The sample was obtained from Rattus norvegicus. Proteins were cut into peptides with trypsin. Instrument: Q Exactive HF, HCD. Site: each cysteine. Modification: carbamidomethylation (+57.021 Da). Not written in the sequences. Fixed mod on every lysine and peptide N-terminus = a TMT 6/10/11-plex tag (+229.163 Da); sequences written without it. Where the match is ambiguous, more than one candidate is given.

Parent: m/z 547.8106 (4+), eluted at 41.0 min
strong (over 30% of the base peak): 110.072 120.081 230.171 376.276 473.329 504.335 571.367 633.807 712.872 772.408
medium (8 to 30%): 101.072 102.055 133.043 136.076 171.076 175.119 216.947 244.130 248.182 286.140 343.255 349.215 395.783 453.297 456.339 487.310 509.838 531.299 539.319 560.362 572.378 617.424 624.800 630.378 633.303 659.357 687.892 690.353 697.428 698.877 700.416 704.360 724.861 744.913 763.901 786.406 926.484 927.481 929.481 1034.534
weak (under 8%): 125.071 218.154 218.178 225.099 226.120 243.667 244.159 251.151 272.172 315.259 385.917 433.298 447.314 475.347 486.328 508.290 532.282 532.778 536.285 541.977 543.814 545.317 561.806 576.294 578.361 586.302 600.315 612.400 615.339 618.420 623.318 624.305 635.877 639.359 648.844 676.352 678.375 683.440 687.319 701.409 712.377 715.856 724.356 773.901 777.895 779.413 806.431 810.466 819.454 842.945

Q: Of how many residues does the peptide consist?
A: It contains 14 residues.

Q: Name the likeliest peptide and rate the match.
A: {"ILDENDNRPQFLQK": "very high"}

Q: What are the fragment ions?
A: 376.276 (y1+), 504.335 (y2+), 617.424 (y3+), 630.378 (y8++), 687.892 (y9++), 744.913 (y10++), 343.255 (b1+), 456.339 (b2+), 571.367 (b3+), 700.416 (b4+), 929.481 (b6+), 600.315 (b8++), 648.844 (b9++), 712.872 (b10++), 786.406 (b11++), 842.945 (b12++), 486.328 (y2-H2O+), 487.310 (y2-NH3+), 244.159 (y2-NH3++), 704.360 (b10-NH3++), 777.895 (b11-NH3++), 315.259 (a1+), 226.120 (int PQ), 101.072 (immonium Q), 102.055 (immonium E), 120.081 (immonium F), 230.171 (cleaved tag)